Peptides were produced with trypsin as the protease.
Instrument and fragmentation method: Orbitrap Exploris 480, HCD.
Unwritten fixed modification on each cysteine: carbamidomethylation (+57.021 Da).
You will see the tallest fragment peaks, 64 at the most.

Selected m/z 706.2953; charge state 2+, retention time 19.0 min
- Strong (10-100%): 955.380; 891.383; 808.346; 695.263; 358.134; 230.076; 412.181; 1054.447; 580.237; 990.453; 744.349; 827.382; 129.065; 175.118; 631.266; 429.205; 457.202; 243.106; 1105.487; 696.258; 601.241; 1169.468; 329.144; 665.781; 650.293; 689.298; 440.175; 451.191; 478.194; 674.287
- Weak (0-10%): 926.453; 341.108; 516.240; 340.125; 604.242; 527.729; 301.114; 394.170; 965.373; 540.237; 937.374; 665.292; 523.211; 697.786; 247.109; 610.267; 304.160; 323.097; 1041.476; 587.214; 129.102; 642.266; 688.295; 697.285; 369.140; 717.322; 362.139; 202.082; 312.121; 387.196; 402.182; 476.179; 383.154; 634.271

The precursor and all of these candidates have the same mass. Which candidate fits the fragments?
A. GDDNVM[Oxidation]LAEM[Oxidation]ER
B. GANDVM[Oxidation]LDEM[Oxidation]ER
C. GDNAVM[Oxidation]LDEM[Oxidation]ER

Pick B, GANDVM[Oxidation]LDEM[Oxidation]ER. Matched b and y ion counts: 4 for A, 18 for B and 14 for C.

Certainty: 99%
Marked peaks: y1 175.12, y2 304.16, y3 451.19, y4 580.24, y5 695.26, y6 808.35, y7 955.38, y7(2+) 478.19, y8 1054.45, y8(2+) 527.73, y9 1169.47, y10(2+) 642.27, b2 129.07, b3 243.11, b4 358.13, b5 457.20, b6 604.24, b7 717.32, y3-CH4SO 387.20, y4-CH4SO 516.24, y5-CH4SO 631.27, y6-CH4SO 744.35, y7-CH4SO 891.38, y7-H2O 937.37, y8-CH4SO 990.45, y10-CH4SO(2+) 610.27, b4-H2O 340.13, b4-NH3 341.11, b5-NH3 440.18, b6-CH4SO 540.24, b6-NH3 587.21, a5 429.21, prec-CH4SO(2+) 674.29, prec-H2O(2+) 697.29, int. ND-CO 202.08, int. ND 230.08, int. VM[Oxidation] 247.11, int. AND 301.11, int. NDV 329.14, int. DVM[Oxidation] 362.14, int. NDVM[Oxidation] 476.18, prec-H2O(2+) M+1 697.79